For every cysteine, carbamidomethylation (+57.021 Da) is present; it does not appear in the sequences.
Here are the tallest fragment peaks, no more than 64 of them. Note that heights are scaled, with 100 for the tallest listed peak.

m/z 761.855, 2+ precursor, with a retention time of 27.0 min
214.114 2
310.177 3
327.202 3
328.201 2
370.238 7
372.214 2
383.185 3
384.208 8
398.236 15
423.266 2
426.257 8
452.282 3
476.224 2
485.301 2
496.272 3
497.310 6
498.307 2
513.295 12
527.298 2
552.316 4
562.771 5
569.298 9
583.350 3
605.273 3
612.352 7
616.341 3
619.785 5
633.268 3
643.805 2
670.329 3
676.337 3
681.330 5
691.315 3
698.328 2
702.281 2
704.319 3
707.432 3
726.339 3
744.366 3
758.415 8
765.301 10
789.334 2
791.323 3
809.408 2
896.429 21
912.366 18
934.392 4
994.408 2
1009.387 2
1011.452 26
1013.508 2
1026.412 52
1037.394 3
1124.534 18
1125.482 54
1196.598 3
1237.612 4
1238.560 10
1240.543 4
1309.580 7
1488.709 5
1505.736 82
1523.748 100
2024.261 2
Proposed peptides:
1. AAAALVNFCEEAEK 99%
Elemental formula: C65H103N17O23S
Cleavages seen: 8 of 13
Measured neutral mass: 1521.695 Da
Peptide ends: one end was not made by the enzyme
Annotated peaks: {"b3": 214.114, "int(LVN)": 327.202, "b5": 398.236, "b6": 497.310, "y5": 605.273, "y10^2+": 619.785, "y13^2+": 726.339, "b8": 758.415, "y6": 765.301, "y7": 912.366, "y8-17": 1009.387, "y8": 1026.412, "y9": 1125.482, "y10": 1238.560}

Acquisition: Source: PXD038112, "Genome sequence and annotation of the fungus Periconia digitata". Origin (species): Periconia digitata. The sample: strain: Y3 (CNCM I-4278); material: mycelium. Digestion enzyme: trypsin. Instrument: timsTOF Pro.